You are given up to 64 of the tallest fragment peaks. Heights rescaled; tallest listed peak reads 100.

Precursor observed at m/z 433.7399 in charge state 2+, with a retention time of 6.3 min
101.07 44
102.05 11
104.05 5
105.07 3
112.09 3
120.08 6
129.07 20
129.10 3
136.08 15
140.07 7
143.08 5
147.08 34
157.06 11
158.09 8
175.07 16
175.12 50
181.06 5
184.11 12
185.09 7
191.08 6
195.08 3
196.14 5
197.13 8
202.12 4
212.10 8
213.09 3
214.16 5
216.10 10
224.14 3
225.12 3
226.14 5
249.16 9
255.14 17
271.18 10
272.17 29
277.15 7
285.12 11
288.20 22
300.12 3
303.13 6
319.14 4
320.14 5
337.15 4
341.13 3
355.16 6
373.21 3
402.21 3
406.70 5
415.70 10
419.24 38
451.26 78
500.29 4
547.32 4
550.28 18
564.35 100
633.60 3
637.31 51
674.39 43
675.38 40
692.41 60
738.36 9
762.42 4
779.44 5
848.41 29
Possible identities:
1) SSQLYLR: very strong
PTMs: none; Calculated monoisotopic mass: 865.4658 Da; Intensity explained: 56%; Cleavages seen: 6 of 6; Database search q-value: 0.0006; Order not fixed by the main ion series: none
Marked peaks: y1 175.12, y2 288.20, y3 451.26, y4 564.35, y5 692.41, y6 779.44, b2 175.07, b3 303.13, y1-NH3 158.09, y2-NH3 271.18, y4-NH3 547.32, y5-NH3 675.38, b2-H2O 157.06, b3-H2O 285.12, a2 147.08, SQ internal 216.10, LY-CO internal 249.16, LY internal 277.15, Imm-Q 101.07, Imm-R-NH3 112.09, Imm-Y 136.08

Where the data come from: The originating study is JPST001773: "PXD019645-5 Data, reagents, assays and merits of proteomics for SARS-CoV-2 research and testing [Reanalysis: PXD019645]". Digestion enzyme: trypsin. The mass spectrometer used for acquisition was Orbitrap Fusion Lumos.